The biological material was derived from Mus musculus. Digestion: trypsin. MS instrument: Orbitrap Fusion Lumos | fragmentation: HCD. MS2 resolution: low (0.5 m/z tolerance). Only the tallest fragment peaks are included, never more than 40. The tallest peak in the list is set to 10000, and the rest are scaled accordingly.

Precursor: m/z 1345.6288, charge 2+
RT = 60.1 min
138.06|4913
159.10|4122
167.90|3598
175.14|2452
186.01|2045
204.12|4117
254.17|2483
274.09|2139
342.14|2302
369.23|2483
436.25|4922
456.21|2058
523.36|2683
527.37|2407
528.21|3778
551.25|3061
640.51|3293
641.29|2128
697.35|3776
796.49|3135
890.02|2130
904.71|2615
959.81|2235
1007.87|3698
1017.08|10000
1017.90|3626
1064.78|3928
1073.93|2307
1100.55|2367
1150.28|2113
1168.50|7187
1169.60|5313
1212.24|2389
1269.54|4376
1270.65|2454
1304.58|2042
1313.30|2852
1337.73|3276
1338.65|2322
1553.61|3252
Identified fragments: 175.14: y1, 274.09: b2, 369.23: b3-H2O, 436.25: y4, 523.36: y5, 527.37: b5-H2O, 640.51: b6-H2O, 697.35: y7, 796.49: y8, 1017.08: y21²⁺, 1073.93: y22²⁺, 1168.50: y12, 1169.60: y12 M+1, 1269.54: y13, 1270.65: y13 M+1
Leading candidate: WSLASLPSSGYGTNTPSSTVSSSSSSR
Confidence: probable
Theoretical neutral mass: 2689.2467 Da
Precursor mass error: -1.4 ppm
Explained intensity: 45%
Cleavages seen: 10 of 26
From protein: Microtubule-associated serine/threonine-protein kinase 3 (Mast3, Q3U214)
Position in protein: 106-132
Organism: Mus musculus